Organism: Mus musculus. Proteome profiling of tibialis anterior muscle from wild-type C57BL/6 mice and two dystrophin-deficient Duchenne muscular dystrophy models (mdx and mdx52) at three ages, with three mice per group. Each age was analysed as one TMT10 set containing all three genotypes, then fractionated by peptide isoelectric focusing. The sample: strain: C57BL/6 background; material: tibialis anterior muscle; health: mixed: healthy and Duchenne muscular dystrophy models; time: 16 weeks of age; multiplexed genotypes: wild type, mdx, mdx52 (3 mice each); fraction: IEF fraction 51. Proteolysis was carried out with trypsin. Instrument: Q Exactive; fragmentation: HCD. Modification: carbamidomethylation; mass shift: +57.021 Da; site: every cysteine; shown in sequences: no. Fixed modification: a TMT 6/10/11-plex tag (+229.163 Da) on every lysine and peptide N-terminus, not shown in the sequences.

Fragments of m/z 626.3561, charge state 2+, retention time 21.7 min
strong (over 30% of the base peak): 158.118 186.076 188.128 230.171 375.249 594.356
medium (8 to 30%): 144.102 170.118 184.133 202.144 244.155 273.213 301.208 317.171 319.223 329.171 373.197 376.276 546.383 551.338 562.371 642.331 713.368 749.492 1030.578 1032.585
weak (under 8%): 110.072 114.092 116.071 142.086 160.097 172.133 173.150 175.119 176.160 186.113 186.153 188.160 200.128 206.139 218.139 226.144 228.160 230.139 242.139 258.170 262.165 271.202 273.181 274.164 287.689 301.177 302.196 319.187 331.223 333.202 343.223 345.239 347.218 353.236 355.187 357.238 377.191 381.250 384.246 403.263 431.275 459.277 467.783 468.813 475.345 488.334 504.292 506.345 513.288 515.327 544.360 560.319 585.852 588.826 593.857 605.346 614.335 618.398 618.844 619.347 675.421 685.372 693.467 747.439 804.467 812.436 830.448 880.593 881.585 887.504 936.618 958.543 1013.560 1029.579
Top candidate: AM[Oxidation]EEAVK
ID confidence: high, 90%
Chemical formula: C48[13C]8H96N10[15N]2O17S; Calculated monoisotopic mass: 1250.6946 Da; Error: +2.4 ppm; Matched intensity: 28%; Bond coverage: 6 of 6; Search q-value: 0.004; Source protein: Coiled-coil domain-containing protein 91 (Ccdc91, Q9D8L5); Protein's organism: Mus musculus; Observed mass: 1250.698 Da
Ions assigned: 376.276 (y1), 475.345 (y2), 546.383 (y3), 675.421 (y4), 804.467 (y5), 301.208 (b1), 887.504 (y6-CH4SO), 384.246 (b2-CH4SO), 513.288 (b3-CH4SO), 642.331 (b4-CH4SO), 713.368 (b5-CH4SO), 812.436 (b6-CH4SO), 273.213 (a1), 594.356 (parent-CH4SO 2+), 230.171 (whole tag)